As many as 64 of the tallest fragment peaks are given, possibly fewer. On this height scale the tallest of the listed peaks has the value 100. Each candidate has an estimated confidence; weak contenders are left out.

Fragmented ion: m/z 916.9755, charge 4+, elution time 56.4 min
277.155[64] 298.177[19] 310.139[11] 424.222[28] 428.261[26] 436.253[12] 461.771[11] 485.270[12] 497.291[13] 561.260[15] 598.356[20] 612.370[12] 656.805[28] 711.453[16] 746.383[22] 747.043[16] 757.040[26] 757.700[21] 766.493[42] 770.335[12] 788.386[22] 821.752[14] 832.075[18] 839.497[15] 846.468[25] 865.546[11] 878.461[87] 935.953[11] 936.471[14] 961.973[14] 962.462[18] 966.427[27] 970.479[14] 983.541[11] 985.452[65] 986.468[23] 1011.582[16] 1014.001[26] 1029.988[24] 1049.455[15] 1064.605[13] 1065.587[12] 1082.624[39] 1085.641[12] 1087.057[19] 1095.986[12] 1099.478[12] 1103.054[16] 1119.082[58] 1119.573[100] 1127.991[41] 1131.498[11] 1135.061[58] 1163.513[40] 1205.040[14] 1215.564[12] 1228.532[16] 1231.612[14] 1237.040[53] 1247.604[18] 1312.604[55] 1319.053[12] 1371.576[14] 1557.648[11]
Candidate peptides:
1. VTGVQLLQTSAPQPISC[Propionamide]DPSTM[Oxidation]THGYVPIKPGVR (good)
Mods: propionamide on C17 and oxidation on M22
Elemental formula: C160H262N44O50S2
Calculated monoisotopic mass: 3663.8753 Da
Precursor mass error: -0.7 ppm
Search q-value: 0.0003
Source protein: Epoxide hydrolase 2 (EPHX2, F6QS88)
Taxon: Bos taurus
Measured neutral mass: 3663.873 Da
Order not fixed by the main ion series: V1-Q5, L7-Q8, T9-D18, P19-H24, G25-V27, P28-K30, P31-R34
Assignments: y4 at 428.261; b5 at 485.270; b6 at 598.356; y7 at 766.493; b8 at 839.497; y16-CH4SO++ at 846.468; y16++ at 878.461; y18-H2O++ at 1014.001; y10 at 1085.641

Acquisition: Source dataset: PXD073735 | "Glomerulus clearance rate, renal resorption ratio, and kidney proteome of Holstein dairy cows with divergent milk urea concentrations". Sample organism: Bos taurus. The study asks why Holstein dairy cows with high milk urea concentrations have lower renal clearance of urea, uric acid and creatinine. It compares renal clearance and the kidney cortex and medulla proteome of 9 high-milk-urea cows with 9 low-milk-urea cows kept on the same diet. Recorded for this sample: strain: German Holstein; material: kidney cortex and medulla; medium: total mixed ration, 15% crude protein. Protein digestion was performed with trypsin. Measured on Q Exactive HF.